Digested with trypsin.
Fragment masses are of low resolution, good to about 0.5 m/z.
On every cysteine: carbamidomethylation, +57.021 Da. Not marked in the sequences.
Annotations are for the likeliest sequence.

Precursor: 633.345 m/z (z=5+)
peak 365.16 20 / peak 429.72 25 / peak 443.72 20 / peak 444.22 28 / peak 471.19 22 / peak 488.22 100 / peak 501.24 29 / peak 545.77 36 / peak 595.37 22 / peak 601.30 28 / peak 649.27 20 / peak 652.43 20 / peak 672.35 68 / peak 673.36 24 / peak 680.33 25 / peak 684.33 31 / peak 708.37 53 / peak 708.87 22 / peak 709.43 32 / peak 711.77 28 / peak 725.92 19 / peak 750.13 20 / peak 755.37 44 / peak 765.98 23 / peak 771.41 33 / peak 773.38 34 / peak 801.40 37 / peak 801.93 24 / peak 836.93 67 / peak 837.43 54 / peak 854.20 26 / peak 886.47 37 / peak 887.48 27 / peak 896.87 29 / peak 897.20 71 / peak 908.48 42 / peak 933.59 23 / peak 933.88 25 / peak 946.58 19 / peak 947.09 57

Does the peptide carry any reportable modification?
None.

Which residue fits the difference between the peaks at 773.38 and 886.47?
That is a gap of 113.09, so it matches leucine or isoleucine (L/I) (residue mass 113.08).

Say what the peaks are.
- 365.16: b3
- 444.22: b8++
- 471.19: y4-NH3
- 488.22: y4
- 545.77: b10++
- 601.30: y5
- 672.35: y6
- 673.36: y6 M+1
- 684.33: b6-H2O
- 708.37: y13++
- 755.37: b7-H2O
- 771.41: y7
- 773.38: b7
- 801.40: y14++
- 836.93: y15++
- 886.47: b8
- 887.48: b8 M+1
- 908.48: y8
- 933.59: y26+++
- 946.58: b18++

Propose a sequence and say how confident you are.
LNHHLSALFGLSSLAWSGHLIHVAIPESR
Chance of being right: 99%

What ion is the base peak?
The peak at m/z 488.22 is y4: the last 4 residues (PESR), charge 1+.

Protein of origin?
Photosystem I P700 chlorophyll a apoprotein A2 (psaB, P19431), residues 175 to 203.

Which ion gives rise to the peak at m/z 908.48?
m/z 908.48 is due to y8, that is, the last 8 residues (HVAIPESR), charge 1+.